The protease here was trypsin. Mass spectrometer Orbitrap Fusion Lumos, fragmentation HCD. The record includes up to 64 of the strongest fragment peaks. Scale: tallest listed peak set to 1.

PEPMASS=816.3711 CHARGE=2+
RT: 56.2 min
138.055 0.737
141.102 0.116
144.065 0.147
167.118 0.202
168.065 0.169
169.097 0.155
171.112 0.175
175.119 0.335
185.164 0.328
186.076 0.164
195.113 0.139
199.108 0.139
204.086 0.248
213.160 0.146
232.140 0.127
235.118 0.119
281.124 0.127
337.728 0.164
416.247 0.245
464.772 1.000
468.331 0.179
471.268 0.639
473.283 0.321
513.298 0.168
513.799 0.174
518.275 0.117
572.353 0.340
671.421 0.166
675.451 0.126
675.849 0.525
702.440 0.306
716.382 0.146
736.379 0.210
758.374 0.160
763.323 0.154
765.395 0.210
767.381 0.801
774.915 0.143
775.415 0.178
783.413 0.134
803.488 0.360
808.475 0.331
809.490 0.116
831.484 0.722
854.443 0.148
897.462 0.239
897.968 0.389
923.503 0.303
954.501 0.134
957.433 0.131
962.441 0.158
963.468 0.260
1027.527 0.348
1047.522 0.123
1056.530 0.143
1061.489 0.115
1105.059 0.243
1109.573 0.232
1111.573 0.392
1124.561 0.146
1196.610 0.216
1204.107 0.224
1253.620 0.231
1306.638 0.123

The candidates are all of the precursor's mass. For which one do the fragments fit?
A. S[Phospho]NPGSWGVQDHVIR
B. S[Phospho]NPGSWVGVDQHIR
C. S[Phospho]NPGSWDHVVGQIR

(C)
Matched b and y ions: 6 for A, 6 for B and 10 for C.

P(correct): 99%
Peak annotations: 767.38 -> precursor-H3PO4^2+ | 675.85 -> y12^2+ | 572.35 -> y5 | 175.12 -> y1 | 808.48 -> y7 | 473.28 -> y4 | 923.50 -> y8 | 1109.57 -> y9 | 1253.62 -> y11 | 1196.61 -> y10 | 671.42 -> y6 | 281.12 -> b3-H3PO4 | 1061.49 -> b10-H3PO4